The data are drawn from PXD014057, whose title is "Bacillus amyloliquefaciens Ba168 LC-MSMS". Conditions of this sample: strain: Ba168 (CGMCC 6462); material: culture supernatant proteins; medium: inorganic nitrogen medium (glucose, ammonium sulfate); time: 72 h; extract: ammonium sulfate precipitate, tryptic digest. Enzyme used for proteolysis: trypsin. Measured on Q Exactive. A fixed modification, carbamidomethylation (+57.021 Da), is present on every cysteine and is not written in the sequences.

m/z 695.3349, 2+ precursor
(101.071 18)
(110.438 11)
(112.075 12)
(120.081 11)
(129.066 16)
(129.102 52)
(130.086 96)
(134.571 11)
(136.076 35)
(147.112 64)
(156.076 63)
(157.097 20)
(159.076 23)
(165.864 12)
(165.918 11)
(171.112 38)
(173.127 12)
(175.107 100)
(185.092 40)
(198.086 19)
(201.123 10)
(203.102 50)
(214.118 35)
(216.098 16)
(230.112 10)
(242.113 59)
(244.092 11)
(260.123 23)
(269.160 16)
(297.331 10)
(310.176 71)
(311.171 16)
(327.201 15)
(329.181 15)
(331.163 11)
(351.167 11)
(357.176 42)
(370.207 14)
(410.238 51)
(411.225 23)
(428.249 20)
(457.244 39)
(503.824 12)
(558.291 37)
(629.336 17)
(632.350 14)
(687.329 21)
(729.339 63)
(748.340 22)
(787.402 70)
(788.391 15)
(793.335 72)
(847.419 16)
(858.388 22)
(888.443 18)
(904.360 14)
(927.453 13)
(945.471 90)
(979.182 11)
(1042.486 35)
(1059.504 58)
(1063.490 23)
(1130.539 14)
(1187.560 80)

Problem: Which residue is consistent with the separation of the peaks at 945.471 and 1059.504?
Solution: Delta = 114.033; match: asparagine (N) (residue mass 114.043).

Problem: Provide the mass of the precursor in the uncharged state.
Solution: By the relation M = (m/z − 1.00728) × 2, M is 1388.655 Da.

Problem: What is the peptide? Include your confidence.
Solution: TTGANGTGTATFYK (confident)

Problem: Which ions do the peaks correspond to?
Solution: 101.071 = internal GA-CO | 120.081 = immonium F | 129.066 = internal GA | 129.102 = y1-H2O | 130.086 = y1-NH3 | 136.076 = immonium Y | 147.112 = y1 | 159.076 = internal TG | 175.107 = a2 | 185.092 = b2-H2O | 198.086 = internal GTG-H2O | 203.102 = b2 | 216.098 = internal GTG | 230.112 = internal TGA | 242.113 = b3-H2O | 260.123 = b3 | 310.176 = y2 | 331.163 = b4 | 457.244 = y3 | 558.291 = y4 | 629.336 = y5 | 787.402 = y7 | 888.443 = y8 | 927.453 = y9-H2O | 945.471 = y9 | 1042.486 = y10-NH3 | 1059.504 = y10 | 1130.539 = y11 | 1187.560 = y12